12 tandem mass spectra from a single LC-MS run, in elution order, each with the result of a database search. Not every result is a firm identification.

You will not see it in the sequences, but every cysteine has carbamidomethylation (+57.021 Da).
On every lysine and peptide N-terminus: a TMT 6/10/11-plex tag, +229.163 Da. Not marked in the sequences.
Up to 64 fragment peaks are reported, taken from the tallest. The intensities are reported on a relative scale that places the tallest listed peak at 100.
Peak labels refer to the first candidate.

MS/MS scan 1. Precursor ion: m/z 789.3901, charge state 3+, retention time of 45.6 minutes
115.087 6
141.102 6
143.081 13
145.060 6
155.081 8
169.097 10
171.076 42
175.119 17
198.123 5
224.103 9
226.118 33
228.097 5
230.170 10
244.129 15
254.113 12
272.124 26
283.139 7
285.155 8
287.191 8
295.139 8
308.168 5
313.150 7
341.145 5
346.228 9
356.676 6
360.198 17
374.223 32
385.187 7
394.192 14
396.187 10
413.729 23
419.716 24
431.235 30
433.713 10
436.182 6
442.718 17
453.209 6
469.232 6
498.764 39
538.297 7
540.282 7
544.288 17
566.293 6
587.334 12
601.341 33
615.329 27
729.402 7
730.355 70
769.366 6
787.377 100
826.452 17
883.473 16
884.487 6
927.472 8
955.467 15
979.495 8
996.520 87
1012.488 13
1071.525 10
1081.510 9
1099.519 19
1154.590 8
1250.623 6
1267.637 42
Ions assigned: y1+ +R 175.119, y3+ +GQ 360.198, y4+ +A 431.235, y6+ +GI 601.341, y7+ +Q 729.402, y8+ +P 826.452, y8++ 413.729, y9+ +G 883.473, y10+ +P[Oxidation] 996.520, y10++ 498.764, y12+ +GT 1154.590, y13+ +P[Oxidation] 1267.637, b1+ +G 287.191, b2+ +S 374.223, b4+ +P[Oxidation]G 544.288, b5+ +A 615.329, b6+ +D 730.355, b7+ +G 787.377, b9+ +PA 955.467, b10+ +G 1012.488, b11+ +S 1099.519, y10-NH3+ 979.495, y11-H2O++ 540.282, b7-H2O+ 769.366, b11-H2O+ 1081.510, a2+ 346.228, a5+ 587.334, a9+ 927.472, a11+ 1071.525, int(PA-CO) 141.102, int(P[Oxidation]G-CO) 143.081, int(GS) 145.060, int(GP) 155.081, int(PA) 169.097, int(P[Oxidation]G) 171.076, int(PQ-CO) 198.123, int(PQ) 226.118, int(P[Oxidation]GT-H2O) 254.113, int(P[Oxidation]GT) 272.124, int(GPQ) 283.139, int(PAGS) 313.150, int(ADGP) 341.145, int(P[Oxidation]GPQ) 396.187, int(P[Oxidation]GPQG) 453.209, int(P[Oxidation]GPQGI) 566.293, tag ion 230.170
Candidate: GSP[Oxidation]GADGPAGSP[Oxidation]GTP[Oxidation]GPQGIAGQR
Reliability: medium

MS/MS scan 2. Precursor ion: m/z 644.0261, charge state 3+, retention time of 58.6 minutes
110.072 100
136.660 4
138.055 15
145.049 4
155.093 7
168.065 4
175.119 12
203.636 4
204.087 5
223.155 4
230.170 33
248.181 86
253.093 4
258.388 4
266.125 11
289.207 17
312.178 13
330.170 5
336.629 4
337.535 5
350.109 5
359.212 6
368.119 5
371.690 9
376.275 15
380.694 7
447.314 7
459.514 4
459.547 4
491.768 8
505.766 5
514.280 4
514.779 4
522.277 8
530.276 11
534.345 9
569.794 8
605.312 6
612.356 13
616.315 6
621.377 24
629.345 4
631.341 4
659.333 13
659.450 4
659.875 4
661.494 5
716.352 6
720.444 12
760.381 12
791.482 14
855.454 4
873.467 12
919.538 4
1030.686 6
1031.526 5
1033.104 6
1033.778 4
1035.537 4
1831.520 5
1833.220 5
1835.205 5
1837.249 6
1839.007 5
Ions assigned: y1+ +K 376.275, y2+ +A 447.314, y3+ +S 534.345, y4+ +S 621.377, y5+ +V 720.444, y6+ +A 791.482, y7+ +Q 919.538, b1+ +E 359.212, b2+ +Y 522.277, b3+ +H 659.333, b3++ 330.170, b4+ +T 760.381, b4++ 380.694, b5+ +L 873.467, b6++ +H 505.766, b7++ +Q 569.794, b8++ +A 605.312, b4-H2O++ 371.690, b5-H2O+ 855.454, a3+ 631.341, int(HQ) 266.125, imm. H 110.072, tag ion 230.170
Candidate: EYHTLHQAVSSAK with an M+1 precursor
Reliability: high
Formula: C80[13C]8H139N21[15N]2O25 | Intensity explained: 50%

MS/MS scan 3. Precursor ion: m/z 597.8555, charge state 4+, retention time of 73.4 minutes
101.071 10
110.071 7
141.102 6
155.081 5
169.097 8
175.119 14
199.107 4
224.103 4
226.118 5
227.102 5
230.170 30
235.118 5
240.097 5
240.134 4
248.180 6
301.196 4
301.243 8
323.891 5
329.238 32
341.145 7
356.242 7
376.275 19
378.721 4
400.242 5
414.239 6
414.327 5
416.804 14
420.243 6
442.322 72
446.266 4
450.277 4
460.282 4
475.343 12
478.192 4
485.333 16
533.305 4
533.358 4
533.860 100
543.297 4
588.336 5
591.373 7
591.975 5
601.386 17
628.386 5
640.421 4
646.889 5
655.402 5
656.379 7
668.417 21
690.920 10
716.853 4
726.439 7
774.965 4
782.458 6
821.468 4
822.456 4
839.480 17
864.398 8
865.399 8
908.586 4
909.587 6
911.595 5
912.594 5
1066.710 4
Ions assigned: y1+ +K 376.275, y2+ +V 475.343, y3++ +K 416.804, y4++ +H 485.333, y4+++ 323.891, y5+ +P 1066.710, y5++ 533.860, y5+++ 356.242, y6++ +D 591.373, y7++ +Q 655.402, y8++ +A 690.920, y9++ +A 726.439, y10++ +P 774.965, b1+ +V 329.238, b2+ +I 442.322, b4+ +PE 668.417, b5+ +N 782.458, b6+ +G 839.480, y7-NH3++ 646.889, b6-H2O+ 821.468, b6-NH3+ 822.456, a1+ 301.243, a2+ 414.327, a4+ 640.421, int(PA-CO) 141.102, int(GP) 155.081, int(PA) 169.097, int(PE-CO) 199.107, int(GPA) 226.118, int(PE) 227.102, int(PH) 235.118, int(PAA) 240.134, int(PEN) 341.145, imm. Q 101.071, imm. H 110.071, tag ion 230.170
Candidate: VIPENGPAAQDPHKVK with an M+1 precursor
Reliability: high
Formula: C99[13C]12H182N25[15N]3O29 | Intensity explained: 75%

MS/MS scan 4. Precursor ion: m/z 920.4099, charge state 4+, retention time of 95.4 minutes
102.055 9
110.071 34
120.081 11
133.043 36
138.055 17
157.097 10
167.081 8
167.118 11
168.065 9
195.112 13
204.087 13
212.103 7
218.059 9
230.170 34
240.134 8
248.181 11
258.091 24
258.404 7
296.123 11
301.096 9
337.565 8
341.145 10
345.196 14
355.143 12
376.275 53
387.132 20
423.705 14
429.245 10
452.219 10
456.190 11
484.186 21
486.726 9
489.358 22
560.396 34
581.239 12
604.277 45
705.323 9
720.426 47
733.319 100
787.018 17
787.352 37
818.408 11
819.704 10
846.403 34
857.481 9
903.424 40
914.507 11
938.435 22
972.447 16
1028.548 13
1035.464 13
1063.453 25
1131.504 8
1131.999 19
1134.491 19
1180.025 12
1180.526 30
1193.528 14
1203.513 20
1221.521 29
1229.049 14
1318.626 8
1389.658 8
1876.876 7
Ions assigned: y1+ +K 376.275, y2+ +L 489.358, y3+ +A 560.396, y4+ +C 720.426, y5+ +H 857.481, y5++ 429.245, y6+ +G 914.507, y7+ +N 1028.548, y14++ 938.435, y17++ +PCE 1131.504, y18++ +P 1180.025, y18+++ 787.018, b1+ +D 345.196, b4+ +GSD 604.277, b5+ +E 733.319, b6+ +L 846.403, b7+ +G 903.424, b8+ +C 1063.453, b9+ +A 1134.491, b10+ +S 1221.521, b10-H2O+ 1203.513, a5+ 705.323, a6+ 818.408, a8+ 1035.464, a10+ 1193.528, int(PP-CO) 167.118, int(PP) 195.112, int(PN) 212.103, int(GC) 218.059, int(PC) 258.091, int(EPN) 341.145, int(PPC) 355.143, int(PCE) 387.132, int(PPCE) 484.186, int(PPPCE) 581.239, imm. E 102.055, imm. H 110.071, imm. F 120.081, imm. C(cam) 133.043, tag ion 230.170, y18+++ M+1 787.352, y17++ M+1 1131.999, y18++ M+1 1180.526
Candidate: DGSDELGCASPPPCEPNEFACENGHCALK with an M+2 precursor
Reliability: high
Formula: C146[13C]8H236N40[15N]2O54S4 | Intensity explained: 82%

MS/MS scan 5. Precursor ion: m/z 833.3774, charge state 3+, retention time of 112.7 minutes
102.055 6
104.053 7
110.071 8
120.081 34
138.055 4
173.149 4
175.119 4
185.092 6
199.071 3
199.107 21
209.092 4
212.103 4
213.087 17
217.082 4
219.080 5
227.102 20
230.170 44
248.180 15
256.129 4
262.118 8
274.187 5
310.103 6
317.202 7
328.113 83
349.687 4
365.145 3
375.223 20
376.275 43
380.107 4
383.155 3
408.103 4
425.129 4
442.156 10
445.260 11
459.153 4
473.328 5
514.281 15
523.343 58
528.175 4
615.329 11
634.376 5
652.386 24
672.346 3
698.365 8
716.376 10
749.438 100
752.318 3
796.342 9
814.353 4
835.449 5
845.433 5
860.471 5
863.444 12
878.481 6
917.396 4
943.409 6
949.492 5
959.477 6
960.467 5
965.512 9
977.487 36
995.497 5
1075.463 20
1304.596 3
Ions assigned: y1+ +K 376.275, y2+ +F 523.343, y3+ +E 652.386, y4+ +P 749.438, y4++ 375.223, y5+ +E 878.481, y6+ +S 965.512, b1+ +S 317.202, b2+ +Q 445.260, b5+ +S[Phospho]TT 814.353, b7+ +FN 1075.463, y3-H2O+ 634.376, y5-H2O+ 860.471, b3-H3PO4+ 514.281, b4-H3PO4+ 615.329, b5-H3PO4+ 716.376, b5-H2O+ 796.342, b6-H3PO4+ 863.444, b6-H2O+ 943.409, b7-H3PO4+ 977.487, b10-H3PO4+ 1304.596, int(PD-CO) 185.092, int(SE-H2O) 199.071, int(EP-CO) 199.107, int(EP-H2O) 209.092, int(NP) 212.103, int(PD) 213.087, int(SE) 217.082, int(MS) 219.080, int(EP) 227.102, int(FN) 262.118, int(PDD) 328.113, int(NPDD) 442.156, int(PDDM) 459.153, imm. E 102.055, imm. M 104.053, imm. F 120.081, tag ion 230.170
Candidate: SQS[Phospho]TTFNPDDMSEPEFK
Reliability: fairly high
Formula: C99[13C]8H163N22[15N]2O40PS | Intensity explained: 84%

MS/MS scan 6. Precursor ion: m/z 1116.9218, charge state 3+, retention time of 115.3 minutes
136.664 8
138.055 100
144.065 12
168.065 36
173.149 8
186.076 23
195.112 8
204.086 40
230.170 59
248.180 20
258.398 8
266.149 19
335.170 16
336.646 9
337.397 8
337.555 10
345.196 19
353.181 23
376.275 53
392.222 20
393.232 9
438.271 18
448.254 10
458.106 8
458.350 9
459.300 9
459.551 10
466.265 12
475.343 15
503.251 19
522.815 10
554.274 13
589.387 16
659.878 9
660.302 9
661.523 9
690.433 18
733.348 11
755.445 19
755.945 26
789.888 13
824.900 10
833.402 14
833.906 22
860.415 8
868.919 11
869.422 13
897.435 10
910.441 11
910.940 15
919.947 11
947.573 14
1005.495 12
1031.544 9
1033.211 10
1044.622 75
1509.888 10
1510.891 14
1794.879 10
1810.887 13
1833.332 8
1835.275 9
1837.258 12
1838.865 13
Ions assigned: y1+ +K 376.275, y2+ +V 475.343, y3+ +N 589.387, y4+ +T 690.433, y7+ +GSL 947.573, y8+ +P 1044.622, y8++ 522.815, y13+ 1509.888, y13++ 755.445, b1+ +D 345.196, b7+ 1005.495, b7++ 503.251, b13++ 733.348, b14++ +L 789.888, b15++ +S 833.402, b16++ +A 868.919, b16-NH3++ 860.415, b17-H2O++ 910.441, b17-NH3++ 910.940, int(PPA) 266.149, int(PPAS) 353.181, int(PPASL) 466.265, tag ion 230.170, y13++ M+1 755.945, b15++ M+1 833.906, b16++ M+1 869.422, y13+ M+1 1510.891
Candidate: DQGFRGDGGSTTGLSATPPASLPGSLTNVK with an M+2 precursor
Reliability: fairly high
Formula: C138[13C]8H238N38[15N]2O49 | Intensity explained: 50%

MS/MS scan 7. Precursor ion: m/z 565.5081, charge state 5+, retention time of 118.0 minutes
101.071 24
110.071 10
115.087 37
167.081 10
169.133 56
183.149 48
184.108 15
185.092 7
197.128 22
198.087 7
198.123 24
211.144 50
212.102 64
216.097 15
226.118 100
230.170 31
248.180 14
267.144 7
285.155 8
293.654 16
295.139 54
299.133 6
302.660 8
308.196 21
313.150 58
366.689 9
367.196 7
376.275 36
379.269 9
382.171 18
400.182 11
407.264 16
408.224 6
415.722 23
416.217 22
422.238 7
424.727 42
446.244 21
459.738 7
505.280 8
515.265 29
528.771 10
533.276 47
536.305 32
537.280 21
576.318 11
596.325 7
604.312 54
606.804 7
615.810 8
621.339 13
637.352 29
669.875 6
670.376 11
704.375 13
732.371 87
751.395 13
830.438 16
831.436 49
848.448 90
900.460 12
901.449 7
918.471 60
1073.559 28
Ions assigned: y1+ +K 376.275, y2+ +C 536.305, y3+ +T 637.352, y4+ +N 751.395, y5+ +P 848.448, y5++ 424.727, y7+ +PQ 1073.559, y7++ 537.280, b2+ +SE 446.244, b3+ +S 533.276, b4+ +A 604.312, b5+ +Q 732.371, b6+ +V 831.436, b7+ +S 918.471, y4-H2O++ 367.196, y5-H2O+ 830.438, y5-H2O++ 415.722, y5-NH3++ 416.217, y7-NH3++ 528.771, b3-H2O+ 515.265, b7-H2O+ 900.460, b7-NH3+ 901.449, a3+ 505.280, a4+ 576.318, a5+ 704.375, int(SP-H2O) 167.081, int(PV-CO) 169.133, int(IP-CO) 183.149, int(PN-CO) 184.108, int(SP) 185.092, int(PV) 197.128, int(NT-H2O) 198.087, int(PQ-CO) 198.123, int(IP) 211.144, int(PN) 212.102, int(NT) 216.097, int(PQ) 226.118, int(PNT-H2O) 295.139, int(SPN) 299.133, int(PLP) 308.196, int(PNT) 313.150, int(SPNT) 400.182, int(PLPV) 407.264, int(PVPQ) 422.238, imm. Q 101.071, tag ion 230.170
Candidate: SESAQVSPNTIPLPVPQPNTCK with an M+1 precursor
Reliability: high
Formula: C117[13C]8H206N30[15N]2O39S | Intensity explained: 88%

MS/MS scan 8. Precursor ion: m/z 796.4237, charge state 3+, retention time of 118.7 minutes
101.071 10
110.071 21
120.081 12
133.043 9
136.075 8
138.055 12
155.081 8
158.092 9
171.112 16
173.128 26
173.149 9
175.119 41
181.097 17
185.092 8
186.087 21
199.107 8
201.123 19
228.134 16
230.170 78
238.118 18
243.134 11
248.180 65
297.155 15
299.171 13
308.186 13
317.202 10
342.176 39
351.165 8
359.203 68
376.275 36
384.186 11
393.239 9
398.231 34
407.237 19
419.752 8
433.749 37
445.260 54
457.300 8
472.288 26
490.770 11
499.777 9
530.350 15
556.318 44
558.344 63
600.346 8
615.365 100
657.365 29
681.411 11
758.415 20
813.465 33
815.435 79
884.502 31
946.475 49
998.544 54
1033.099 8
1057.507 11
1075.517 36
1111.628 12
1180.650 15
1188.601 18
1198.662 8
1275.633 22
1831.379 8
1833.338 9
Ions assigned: y1+ +R 175.119, y3+ +PS 359.203, y4+ +L 472.288, y5+ +Q 600.346, y6+ +G 657.365, y7+ +T 758.415, y8+ +G 815.435, y9+ +M 946.475, y10+ +E 1075.517, y11+ +L 1188.601, y12+ +S 1275.633, b1+ +S 317.202, b2+ +Q 445.260, b3+ +L 558.344, b4+ +G 615.365, b6+ +PT 813.465, b7+ +A 884.502, b8+ +N 998.544, b9+ +L 1111.628, b10+ +S 1198.662, y1-NH3+ 158.092, y3-NH3+ 342.176, y4-NH3++ 228.134, y10-H2O+ 1057.507, b10-H2O+ 1180.650, a3+ 530.350, int(GP) 155.081, int(LG) 171.112, int(LS-CO) 173.128, int(PT-H2O) 181.097, int(PS) 185.092, int(AN) 186.087, int(PT) 199.107, int(LS) 201.123, int(LE) 243.134, int(QLG) 299.171, int(PTAN) 384.186, imm. Q 101.071, tag ion 230.170
Candidate: SQLGPTANLSLEMGTGQLPSR with an M+1 precursor
Reliability: high
Formula: C98[13C]4H173N28[15N]O34S | Intensity explained: 72%

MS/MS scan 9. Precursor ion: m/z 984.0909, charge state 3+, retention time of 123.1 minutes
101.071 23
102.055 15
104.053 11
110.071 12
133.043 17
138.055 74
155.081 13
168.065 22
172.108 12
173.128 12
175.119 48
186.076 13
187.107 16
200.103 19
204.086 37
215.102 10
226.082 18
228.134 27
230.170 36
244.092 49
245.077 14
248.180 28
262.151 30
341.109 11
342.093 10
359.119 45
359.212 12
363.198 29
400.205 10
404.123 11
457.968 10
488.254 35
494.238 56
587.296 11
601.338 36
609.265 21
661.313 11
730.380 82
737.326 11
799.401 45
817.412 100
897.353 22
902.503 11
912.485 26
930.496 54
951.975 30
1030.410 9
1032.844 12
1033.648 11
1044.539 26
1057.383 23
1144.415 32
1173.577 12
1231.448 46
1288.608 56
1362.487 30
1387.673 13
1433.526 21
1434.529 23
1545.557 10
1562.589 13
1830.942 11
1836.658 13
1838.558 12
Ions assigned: y1+ +R 175.119, y2+ +S 262.151, y3+ +T 363.198, y4+ +M 494.238, y5+ +D 609.265, y6+ +Q 737.326, y7+ +C 897.353, y8+ +C 1057.383, y9+ +S 1144.415, y10+ +S 1231.448, y11+ +M 1362.487, y12+ +A 1433.526, b1+ +E 359.212, b2+ +E 488.254, b3+ +L 601.338, b4+ +E 730.380, b5+ +S 817.412, b6+ +I 930.496, b7+ +N 1044.539, b8+ +E 1173.577, b9+ +D 1288.608, b10+ +V 1387.673, b5-H2O+ 799.401, b6-H2O+ 912.485, a6+ 902.503, int(QA-CO) 172.108, int(DV-CO) 187.107, int(QA) 200.103, int(DV) 215.102, int(NE-H2O) 226.082, int(IN) 228.134, int(NE) 244.092, int(ED) 245.077, int(NED-H2O) 341.109, int(NED) 359.119, int(CQD) 404.123, imm. Q 101.071, imm. E 102.055, imm. M 104.053, imm. C(cam) 133.043, tag ion 230.170, y12+ M+1 1434.529
Candidate: EELESINEDVQAMSSCCQDMTSR with an M+2 precursor
Reliability: high
Formula: C112[13C]4H191N32[15N]O48S4 | Intensity explained: 76%

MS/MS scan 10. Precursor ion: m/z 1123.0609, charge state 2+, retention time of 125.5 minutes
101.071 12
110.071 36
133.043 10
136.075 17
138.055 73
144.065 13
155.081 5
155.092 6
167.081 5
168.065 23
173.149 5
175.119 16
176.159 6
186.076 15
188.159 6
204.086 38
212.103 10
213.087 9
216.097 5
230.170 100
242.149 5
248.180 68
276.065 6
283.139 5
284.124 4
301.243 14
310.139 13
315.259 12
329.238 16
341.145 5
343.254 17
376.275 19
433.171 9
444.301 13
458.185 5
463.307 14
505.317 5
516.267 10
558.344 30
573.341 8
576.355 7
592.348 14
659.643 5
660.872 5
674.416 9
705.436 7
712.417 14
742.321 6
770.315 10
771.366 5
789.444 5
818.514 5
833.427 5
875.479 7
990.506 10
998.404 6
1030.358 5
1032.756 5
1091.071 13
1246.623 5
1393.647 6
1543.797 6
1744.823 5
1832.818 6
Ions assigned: y1+ +K 376.275, y2+ +E 505.317, y3+ +A 576.355, y11++ 771.366, b1+ +L 343.254, b2+ +T 444.301, b3+ +E 573.341, b5+ +ME 833.427, y3-H2O+ 558.344, a1+ 315.259, imm. Q 101.071, tag ion 230.170
Candidate: LTEMETMQSQ[Deamidated]LM[Oxidation]AEK
Reliability: very low
Runners-up: LTEMETMQ[Deamidated]SQLM[Oxidation]AEK - very low; LTEMETM[Oxidation]QSQLMAEK with an M+1 precursor - very low

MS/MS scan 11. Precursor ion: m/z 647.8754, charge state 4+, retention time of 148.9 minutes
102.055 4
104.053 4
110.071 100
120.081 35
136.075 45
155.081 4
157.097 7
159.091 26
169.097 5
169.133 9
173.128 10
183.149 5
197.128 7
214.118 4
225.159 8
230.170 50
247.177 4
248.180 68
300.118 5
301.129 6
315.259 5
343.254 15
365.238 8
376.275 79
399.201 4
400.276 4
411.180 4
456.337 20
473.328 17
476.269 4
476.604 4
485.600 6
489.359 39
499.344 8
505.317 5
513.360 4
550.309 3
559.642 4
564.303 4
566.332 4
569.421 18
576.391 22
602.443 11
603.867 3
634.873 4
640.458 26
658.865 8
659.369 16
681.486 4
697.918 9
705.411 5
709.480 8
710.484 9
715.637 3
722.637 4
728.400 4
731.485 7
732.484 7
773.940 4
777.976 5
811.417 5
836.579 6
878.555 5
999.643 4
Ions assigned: y1+ +K 376.275, y2+ +L 489.359, y3+ +L 602.443, y4+ +E 731.485, y5+ +F 878.555, b1+ +L 343.254, b2+ +L 456.337, b3+ +L 569.421, b4+ +A 640.458, b6+ +PV 836.579, b7+ +Y 999.643, b10++ +HCL 705.411, b11++ +H 773.940, a1+ 315.259, int(AP) 169.097, int(PV-CO) 169.133, int(PV) 197.128, int(YH) 301.129, int(HCL) 411.180, imm. E 102.055, imm. H 110.071, imm. F 120.081, imm. Y 136.075, tag ion 230.170, y4+ M+1 732.484
Candidate: LLLAPVYHCLHYFELLK with an M+1 precursor
Reliability: high
Formula: C120[13C]8H197N25[15N]2O27S | Intensity explained: 61%

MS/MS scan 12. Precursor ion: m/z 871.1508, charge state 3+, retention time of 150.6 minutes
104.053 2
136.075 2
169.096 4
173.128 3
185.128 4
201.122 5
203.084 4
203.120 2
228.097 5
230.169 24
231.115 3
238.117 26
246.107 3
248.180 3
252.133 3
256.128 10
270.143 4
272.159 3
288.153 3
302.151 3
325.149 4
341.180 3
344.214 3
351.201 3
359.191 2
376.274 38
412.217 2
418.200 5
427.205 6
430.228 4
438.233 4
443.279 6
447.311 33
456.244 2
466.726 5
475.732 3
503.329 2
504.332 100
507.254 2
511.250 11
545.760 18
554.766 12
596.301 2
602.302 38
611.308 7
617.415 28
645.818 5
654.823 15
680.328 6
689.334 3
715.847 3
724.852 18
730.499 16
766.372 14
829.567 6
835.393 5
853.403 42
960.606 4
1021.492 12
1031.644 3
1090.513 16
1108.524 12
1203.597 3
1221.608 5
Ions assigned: y1+ +K 376.274, y2+ +A 447.311, y3+ +G 504.332, y4+ +L 617.415, y5+ +L 730.499, y6+ +V 829.567, y7+ +M 960.606, y8+ +A 1031.644, b1+ +N 344.214, b2+ +V 443.279, b4+ +CY 766.372, b5+ +S 853.403, b7+ +PA 1021.492, b8+ +S 1108.524, b9+ +I 1221.608, b5-H2O+ 835.393, b8-H2O+ 1090.513, b9-H2O+ 1203.597, int(PA) 169.096, int(SI-CO) 173.128, int(AL) 185.128, int(SI) 201.122, int(AM) 203.084, int(MV-CO) 203.120, int(SSA-H2O) 228.097, int(MV) 231.115, int(SPA-H2O) 238.117, int(SSA) 246.107, int(SPA) 256.128, int(SIS-H2O) 270.143, int(ASI) 272.159, int(SIS) 288.153, int(AMV) 302.151, int(ASIS) 359.191, int(PASIS) 456.244, imm. M 104.053, imm. Y 136.075, tag ion 230.169
Candidate: NVCYSPASISSALAMVLLGAK with an M+1 precursor
Reliability: high
Formula: C110[13C]8H198N26[15N]2O33S2 | Intensity explained: 71%

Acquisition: The sample comes from Mus musculus. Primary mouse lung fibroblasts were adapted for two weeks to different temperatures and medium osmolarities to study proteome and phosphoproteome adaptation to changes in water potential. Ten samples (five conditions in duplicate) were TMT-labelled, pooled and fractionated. Enzyme used for proteolysis: trypsin. Tandem mass spectra were obtained on Q Exactive by means of HCD fragmentation.